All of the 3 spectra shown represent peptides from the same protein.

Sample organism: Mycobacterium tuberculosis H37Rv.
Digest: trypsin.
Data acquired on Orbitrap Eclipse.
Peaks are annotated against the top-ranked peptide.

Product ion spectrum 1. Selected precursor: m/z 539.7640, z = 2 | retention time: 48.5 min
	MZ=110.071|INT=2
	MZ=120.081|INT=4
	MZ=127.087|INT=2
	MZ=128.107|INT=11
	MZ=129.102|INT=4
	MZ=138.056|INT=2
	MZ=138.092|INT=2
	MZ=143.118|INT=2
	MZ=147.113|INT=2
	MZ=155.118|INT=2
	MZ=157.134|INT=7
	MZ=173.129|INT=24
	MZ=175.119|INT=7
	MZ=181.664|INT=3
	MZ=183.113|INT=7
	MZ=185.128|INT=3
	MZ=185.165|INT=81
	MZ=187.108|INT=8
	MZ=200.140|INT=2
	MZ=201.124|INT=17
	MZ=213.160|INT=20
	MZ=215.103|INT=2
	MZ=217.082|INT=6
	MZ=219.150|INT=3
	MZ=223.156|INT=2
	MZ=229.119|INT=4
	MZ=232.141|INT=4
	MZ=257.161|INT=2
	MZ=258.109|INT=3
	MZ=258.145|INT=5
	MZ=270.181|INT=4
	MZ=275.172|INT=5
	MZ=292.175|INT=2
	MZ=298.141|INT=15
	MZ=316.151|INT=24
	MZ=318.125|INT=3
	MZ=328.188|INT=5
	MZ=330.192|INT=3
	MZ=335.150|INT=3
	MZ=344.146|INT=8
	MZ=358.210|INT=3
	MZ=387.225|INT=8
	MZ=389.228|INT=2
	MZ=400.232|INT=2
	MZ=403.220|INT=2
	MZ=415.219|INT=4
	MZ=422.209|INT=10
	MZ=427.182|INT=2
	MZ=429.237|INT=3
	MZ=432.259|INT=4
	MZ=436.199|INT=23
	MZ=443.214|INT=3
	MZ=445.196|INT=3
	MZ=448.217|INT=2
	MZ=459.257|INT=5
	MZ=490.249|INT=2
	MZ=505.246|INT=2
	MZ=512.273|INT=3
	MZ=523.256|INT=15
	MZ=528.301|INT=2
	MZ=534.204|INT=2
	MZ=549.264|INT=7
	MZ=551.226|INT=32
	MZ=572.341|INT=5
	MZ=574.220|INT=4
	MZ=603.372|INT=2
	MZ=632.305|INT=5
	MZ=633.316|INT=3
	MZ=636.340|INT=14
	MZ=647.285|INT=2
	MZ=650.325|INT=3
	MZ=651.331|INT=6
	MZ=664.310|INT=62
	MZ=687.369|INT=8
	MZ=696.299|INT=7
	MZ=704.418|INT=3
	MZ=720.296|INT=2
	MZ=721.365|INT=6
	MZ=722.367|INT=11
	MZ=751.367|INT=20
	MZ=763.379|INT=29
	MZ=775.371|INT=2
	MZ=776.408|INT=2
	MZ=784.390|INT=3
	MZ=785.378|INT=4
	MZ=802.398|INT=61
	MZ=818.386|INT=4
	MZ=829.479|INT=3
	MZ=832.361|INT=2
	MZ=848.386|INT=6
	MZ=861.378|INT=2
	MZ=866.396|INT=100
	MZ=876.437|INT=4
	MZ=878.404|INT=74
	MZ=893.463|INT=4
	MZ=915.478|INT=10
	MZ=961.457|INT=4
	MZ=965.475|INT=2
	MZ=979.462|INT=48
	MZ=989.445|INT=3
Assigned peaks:
175.119: y1
335.150: y2
436.199: y3
551.226: y4
664.310: y5
763.379: y6
878.404: y7
979.462: y8
201.124: b2
316.151: b3
415.219: b4
528.301: b5
318.125: y2-NH3
534.204: y4-NH3
647.285: y5-NH3
861.378: y7-NH3
183.113: b2-H2O
298.141: b3-H2O
173.129: a2
387.225: a4
328.188: int DVL
429.237: int TDVL
443.214: int DVLD
Call: VTDVLDTC(+57.02)R
Certainty: high, 99%
Next best: nothing close
Probably co-isolated: IVGLM(+15.99)TTDGR [z=2] - b2 213.160, y2 232.141, b3 270.181, y4 448.217, y5 549.264, y6 696.299, y9 965.475

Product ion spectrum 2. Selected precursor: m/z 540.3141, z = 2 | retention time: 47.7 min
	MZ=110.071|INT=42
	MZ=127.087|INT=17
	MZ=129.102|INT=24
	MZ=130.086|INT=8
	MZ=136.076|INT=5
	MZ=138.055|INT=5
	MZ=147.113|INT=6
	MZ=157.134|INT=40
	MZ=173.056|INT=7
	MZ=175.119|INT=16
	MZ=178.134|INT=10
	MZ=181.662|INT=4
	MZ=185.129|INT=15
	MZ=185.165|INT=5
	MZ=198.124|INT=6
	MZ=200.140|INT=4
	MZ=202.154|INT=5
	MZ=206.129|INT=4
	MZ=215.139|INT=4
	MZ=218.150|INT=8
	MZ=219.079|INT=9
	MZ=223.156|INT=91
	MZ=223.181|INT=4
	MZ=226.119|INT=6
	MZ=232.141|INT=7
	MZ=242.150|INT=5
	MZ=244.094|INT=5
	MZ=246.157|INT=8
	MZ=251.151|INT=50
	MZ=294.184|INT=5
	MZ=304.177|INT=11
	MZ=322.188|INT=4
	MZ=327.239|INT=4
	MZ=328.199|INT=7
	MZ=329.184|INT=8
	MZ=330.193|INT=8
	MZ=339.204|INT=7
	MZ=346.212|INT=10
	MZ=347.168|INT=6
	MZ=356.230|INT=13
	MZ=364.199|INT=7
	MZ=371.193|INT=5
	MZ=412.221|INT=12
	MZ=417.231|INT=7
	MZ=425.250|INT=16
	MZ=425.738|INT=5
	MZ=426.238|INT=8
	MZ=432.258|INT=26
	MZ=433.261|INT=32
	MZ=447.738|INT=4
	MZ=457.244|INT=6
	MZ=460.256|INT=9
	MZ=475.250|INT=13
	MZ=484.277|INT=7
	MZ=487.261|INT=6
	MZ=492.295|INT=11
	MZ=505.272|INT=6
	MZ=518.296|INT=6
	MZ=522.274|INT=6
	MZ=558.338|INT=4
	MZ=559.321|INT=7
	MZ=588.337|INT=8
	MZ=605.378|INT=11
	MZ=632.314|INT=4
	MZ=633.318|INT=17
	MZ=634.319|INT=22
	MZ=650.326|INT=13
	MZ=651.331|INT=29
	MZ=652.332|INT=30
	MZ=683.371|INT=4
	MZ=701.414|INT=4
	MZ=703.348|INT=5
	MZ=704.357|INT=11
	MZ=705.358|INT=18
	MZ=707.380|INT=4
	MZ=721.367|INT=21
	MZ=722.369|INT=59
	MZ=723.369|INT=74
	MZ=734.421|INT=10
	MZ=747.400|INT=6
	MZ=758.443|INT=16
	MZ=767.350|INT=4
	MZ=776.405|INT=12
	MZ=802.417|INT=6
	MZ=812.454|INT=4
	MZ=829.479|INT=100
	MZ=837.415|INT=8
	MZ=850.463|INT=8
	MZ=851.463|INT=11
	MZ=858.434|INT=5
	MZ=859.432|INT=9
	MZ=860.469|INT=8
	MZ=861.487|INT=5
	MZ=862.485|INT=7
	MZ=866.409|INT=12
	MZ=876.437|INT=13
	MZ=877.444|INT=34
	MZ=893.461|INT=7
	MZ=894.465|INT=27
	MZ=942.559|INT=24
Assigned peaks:
147.113: y1
218.150: y2
346.212: y3
475.250: y4
588.337: y5
701.414: y6
758.443: y7
829.479: y8
942.559: y9
251.151: b2
322.188: b3
492.295: b5
605.378: b6
734.421: b7
862.485: b8
129.102: y1-H2O
130.086: y1-NH3
200.140: y2-H2O
328.199: y3-H2O
329.184: y3-NH3
457.244: y4-H2O
812.454: y8-NH3
304.177: b3-H2O
294.184: b6-H2O²⁺
223.156: a2
242.150: int IAG
371.193: int IEQ
484.277: int LIEQ
110.071: immonium H
Call: HIAGLIEQAK
Certainty: high, 99%
Next best: nothing close

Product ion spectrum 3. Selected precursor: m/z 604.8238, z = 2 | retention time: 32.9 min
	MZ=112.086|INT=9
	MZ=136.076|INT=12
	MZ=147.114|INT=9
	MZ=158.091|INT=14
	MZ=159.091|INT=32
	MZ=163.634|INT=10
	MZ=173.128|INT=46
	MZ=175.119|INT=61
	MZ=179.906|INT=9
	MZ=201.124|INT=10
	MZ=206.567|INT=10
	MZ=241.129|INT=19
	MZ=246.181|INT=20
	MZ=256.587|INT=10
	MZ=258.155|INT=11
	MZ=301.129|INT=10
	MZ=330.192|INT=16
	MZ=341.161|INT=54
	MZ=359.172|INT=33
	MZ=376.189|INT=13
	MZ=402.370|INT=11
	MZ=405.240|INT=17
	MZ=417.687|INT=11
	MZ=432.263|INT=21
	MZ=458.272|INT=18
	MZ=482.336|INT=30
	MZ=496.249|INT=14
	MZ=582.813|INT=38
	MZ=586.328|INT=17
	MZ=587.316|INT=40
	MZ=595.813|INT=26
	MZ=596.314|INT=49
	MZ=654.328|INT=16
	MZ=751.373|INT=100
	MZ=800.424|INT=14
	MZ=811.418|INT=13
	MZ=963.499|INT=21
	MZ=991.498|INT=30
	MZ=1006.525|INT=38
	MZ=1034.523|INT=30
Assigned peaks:
175.119: y1
496.249: y4
654.328: y6
751.373: y7
376.189: y7²⁺
201.124: b2
458.272: b4
800.424: b8
963.499: b9
1034.523: b10
158.091: y1-NH3
991.498: y9-NH3
173.128: a2
1006.525: a10
595.813: prec-H2O²⁺
596.314: prec-NH3²⁺
258.155: int TR
112.086: immonium R-NH3
136.076: immonium Y
Call: SITRPTGSYAR
Certainty: high, 99%
Next best: nothing close

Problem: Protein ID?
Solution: ESX-1 secretion-associated protein EspK (espK, P9WJC1).

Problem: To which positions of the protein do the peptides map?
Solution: SITRPTGSYAR (2-12), VTDVLDTCR (42-50), HIAGLIEQAK (97-106).

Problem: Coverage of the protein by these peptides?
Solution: 4% coverage, from 30 of 729 residues.